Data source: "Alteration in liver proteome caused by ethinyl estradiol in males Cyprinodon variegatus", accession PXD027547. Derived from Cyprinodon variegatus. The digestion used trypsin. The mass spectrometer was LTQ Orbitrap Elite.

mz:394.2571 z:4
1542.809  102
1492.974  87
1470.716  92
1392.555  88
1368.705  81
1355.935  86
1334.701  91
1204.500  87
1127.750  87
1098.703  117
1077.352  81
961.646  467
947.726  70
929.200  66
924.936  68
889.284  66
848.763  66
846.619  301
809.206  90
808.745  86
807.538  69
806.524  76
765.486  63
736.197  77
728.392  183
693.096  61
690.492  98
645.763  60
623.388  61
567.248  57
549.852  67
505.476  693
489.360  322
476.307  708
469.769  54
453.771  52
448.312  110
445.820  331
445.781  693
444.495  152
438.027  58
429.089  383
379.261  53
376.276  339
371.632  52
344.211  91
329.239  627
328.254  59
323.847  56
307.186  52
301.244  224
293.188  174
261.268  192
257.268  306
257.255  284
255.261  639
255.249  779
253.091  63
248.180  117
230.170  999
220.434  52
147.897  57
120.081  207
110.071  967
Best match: [TMT6plex]-VFHDK[TMT6plex]LK[TMT6plex], probability 99%
Formula: C66[13C]12H127N14[15N]3O16
Precursor mass error: +2.1 ppm
Share of listed intensity explained: 44%
Backbone bonds with an ion: 6 of 6
Annotation: 110.071 (imm. H), 120.081 (imm. F), 230.170 (intact tag), 301.244 (a1), 307.186 (b3++), 329.239 (b1), 376.276 (y1), 448.312 (a2), 476.307 (b2), 489.360 (y2), 549.852 (y5++), 623.388 (y6++), 728.392 (b4), 846.619 (y3), 961.646 (y4), 1098.703 (y5)